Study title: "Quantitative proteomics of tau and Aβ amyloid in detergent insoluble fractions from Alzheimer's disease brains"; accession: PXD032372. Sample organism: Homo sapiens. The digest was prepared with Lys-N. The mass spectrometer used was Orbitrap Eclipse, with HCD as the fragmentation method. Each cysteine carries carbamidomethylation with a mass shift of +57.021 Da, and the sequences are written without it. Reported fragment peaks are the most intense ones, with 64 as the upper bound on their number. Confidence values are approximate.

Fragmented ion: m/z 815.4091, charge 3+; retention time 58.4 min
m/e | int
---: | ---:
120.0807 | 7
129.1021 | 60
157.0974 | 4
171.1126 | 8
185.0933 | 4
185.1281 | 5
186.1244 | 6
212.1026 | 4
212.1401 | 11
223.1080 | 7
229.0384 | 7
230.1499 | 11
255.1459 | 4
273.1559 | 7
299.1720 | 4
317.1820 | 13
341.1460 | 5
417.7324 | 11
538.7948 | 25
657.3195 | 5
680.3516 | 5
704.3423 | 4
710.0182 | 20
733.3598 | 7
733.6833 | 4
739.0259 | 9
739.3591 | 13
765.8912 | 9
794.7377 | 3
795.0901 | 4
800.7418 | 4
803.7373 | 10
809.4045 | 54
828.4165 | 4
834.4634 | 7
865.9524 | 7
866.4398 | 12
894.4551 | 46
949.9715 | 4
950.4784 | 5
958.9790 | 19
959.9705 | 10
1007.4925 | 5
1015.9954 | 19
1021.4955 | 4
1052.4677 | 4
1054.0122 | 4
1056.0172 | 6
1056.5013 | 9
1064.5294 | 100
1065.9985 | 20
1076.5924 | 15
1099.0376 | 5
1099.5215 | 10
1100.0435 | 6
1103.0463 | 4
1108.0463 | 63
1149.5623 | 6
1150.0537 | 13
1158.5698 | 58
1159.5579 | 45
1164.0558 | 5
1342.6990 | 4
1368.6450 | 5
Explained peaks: 120.0807 imm. F, 157.0974 internal SP-CO, 171.1126 internal GL, 185.0933 internal SP, 212.1026 internal PN, 212.1401 b2-H2O, 223.1080 y2, 230.1499 b2, 299.1720 b3-H2O, 317.1820 b3, 341.1460 internal PNE, 417.7324 y7^2, 538.7948 y9^2, 657.3195 b6, 680.3516 y12^2, 710.0182 y20^3, 739.0259 y21^3, 739.3591 y21^3 13C, 765.8912 y14^2, 809.4045 y15^2, 834.4634 y7, 865.9524 y16^2, 894.4551 y17^2, 949.9715 y18-H2O^2, 950.4784 y18-NH3^2, 958.9790 y18^2, 1007.4925 y19-NH3^2, 1015.9954 y19^2, 1056.0172 y20-NH3^2, 1064.5294 y20^2, 1076.5924 y9, 1099.0376 y21-H2O^2, 1099.5215 y21-NH3^2, 1103.0463 b21-NH3^2, 1108.0463 y21^2, 1149.5623 y22-H2O^2, 1150.0537 y22-NH3^2, 1158.5698 y22^2, 1342.6990 y12-NH3, 1368.6450 b14
Likeliest peptide: KTSPNEGLSGNPADLERREAVFG - near certain, 99%
PTMs: none
Chemical formula: C103H166N32O37
Cleavages seen: 13 of 22
From protein: Plasma membrane calcium-transporting ATPase 1 (ATP2B1, P20020)